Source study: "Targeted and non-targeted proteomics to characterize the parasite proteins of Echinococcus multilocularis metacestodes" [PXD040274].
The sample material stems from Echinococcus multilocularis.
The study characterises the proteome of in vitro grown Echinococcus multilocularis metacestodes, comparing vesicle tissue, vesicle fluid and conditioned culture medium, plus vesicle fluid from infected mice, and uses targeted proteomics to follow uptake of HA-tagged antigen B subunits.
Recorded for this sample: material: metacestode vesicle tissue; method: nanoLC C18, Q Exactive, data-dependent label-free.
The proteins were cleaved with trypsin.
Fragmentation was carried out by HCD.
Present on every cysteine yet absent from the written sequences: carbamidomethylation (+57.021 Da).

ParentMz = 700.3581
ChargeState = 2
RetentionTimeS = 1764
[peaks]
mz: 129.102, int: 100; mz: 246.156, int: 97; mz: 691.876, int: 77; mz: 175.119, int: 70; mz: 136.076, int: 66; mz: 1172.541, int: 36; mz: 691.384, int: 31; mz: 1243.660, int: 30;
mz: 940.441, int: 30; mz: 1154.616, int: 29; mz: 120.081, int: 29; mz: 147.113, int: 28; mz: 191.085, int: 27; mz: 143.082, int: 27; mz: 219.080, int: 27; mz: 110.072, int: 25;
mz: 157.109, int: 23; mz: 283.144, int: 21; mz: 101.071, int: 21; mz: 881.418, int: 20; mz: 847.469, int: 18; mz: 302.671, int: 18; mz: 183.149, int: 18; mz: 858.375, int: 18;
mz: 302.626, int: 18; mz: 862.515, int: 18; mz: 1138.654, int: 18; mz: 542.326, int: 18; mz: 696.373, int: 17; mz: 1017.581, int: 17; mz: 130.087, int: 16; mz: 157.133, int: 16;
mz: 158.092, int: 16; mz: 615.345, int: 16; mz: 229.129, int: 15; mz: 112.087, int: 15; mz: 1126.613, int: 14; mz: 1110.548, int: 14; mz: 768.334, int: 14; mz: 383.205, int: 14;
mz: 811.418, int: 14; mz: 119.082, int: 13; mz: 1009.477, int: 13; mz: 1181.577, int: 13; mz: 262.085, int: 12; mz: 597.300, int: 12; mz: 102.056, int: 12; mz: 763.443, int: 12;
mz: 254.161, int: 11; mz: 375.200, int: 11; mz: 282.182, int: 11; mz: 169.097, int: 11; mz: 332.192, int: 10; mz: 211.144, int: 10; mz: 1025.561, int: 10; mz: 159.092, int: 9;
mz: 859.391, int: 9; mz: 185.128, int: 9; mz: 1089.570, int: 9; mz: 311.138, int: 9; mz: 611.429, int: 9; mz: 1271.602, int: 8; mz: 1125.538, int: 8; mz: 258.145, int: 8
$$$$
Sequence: KVYQLFMDEAR (0.99)
Modifications: none
Monoisotopic mass: 1398.6966 Da
Bonds covered: 9 of 10
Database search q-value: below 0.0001
Protein: RuvB-like helicase (EmuJ_000332300, A0A068Y0G5)
Residues: 428-438
Taxon: Echinococcus multilocularis
Measured neutral mass: 1398.702 Da
Order not fixed by the main ion series: M7-D8
Assigned peaks: 101.071 = Q immonium, 102.056 = E immonium, 112.087 = R-NH3 immonium, 120.081 = F immonium, 136.076 = Y immonium, 157.109 = y1-H2O, 158.092 = y1-NH3, 175.119 = y1, 211.144 = b2-NH3, 229.129 = y2-NH3, 246.156 = y2, 302.626 = y5-NH3^2, 311.138 = y5^2, 375.200 = y3, 615.345 = b5-NH3, 768.334 = y6, 881.418 = y7, 1009.477 = y8, 1172.541 = y9, 1271.602 = y10
Likely interfering peptide: RPEGIPLVYEAR, 2+, precursor 700.39. Ions: 254.161 = b2, 383.205 = b3, 763.443 = b7, 847.469 = y7, 862.515 = b8, 1154.616 = b10, 1243.660 = y11